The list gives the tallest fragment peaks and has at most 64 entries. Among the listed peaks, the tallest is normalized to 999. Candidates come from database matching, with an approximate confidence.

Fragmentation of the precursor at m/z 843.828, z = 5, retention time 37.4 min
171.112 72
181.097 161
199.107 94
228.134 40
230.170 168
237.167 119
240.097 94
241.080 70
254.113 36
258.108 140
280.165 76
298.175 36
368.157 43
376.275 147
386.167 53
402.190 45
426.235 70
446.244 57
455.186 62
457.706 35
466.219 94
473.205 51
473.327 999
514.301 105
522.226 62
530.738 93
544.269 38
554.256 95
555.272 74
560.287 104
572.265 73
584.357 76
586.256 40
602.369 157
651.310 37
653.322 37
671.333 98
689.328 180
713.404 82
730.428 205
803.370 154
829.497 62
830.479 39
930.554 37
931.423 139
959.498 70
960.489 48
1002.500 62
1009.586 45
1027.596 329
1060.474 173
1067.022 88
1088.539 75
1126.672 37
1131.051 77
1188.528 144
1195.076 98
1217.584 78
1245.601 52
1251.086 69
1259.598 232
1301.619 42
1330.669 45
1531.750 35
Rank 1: [TMT6plex]-SENENQEQIEESK[TMT6plex]EQQEPSSGGSVVPTVQEPK[TMT6plex], near certain, 99%
Mods: a TMT 6/10/11-plex tag on the N-terminus, a TMT 6/10/11-plex tag on K13 and a TMT 6/10/11-plex tag on K32
Matched intensity: 78%
Bonds covered: 20 of 31
Protein match: Protein disulfide-isomerase TMX3 (TMX3, Q96JJ7)
Protein's organism: Homo sapiens
What each peak is: 376.28 -> y1, 473.33 -> y2, 237.17 -> y2++, 602.37 -> y3, 730.43 -> y4, 829.50 -> y5, 1027.60 -> y7, 514.30 -> y7++, 1126.67 -> y8, 446.24 -> b2, 560.29 -> b3, 689.33 -> b4, 803.37 -> b5, 931.42 -> b6, 1060.47 -> b7, 1188.53 -> b8, 1301.62 -> b9, 1002.50 -> b13++, 1067.02 -> b14++, 1131.05 -> b15++, 1195.08 -> b16++, 1259.60 -> b17++, 584.36 -> y3-H2O, 713.40 -> y4-NH3, 1009.59 -> y7-H2O, 1251.09 -> b17-NH3++, 171.11 -> internal PT-CO, 181.10 -> internal PT-H2O, 199.11 -> internal PT, 228.13 -> internal VQ, 240.10 -> internal QE-H2O, 258.11 -> internal QE, 280.17 -> internal VPT-H2O, 298.18 -> internal VPT, 368.16 -> internal QEQ-H2O, 386.17 -> internal QEQ, 426.24 -> internal PTVQ, 555.27 -> internal PTVQE, 230.17 -> cleaved tag

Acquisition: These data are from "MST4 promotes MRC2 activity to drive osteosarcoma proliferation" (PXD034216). The sample was taken from Homo sapiens. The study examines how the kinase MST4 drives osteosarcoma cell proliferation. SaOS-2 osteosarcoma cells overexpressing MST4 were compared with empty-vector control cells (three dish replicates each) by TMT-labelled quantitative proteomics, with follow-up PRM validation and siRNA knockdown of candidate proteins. Sample conditions: strain: SaOS-2; material: osteosarcoma cells; tmt mix: MST4 overexpression and empty vector control, three replicates each. The peptides result from digestion with trypsin. Run on Orbitrap Fusion, fragmented with HCD.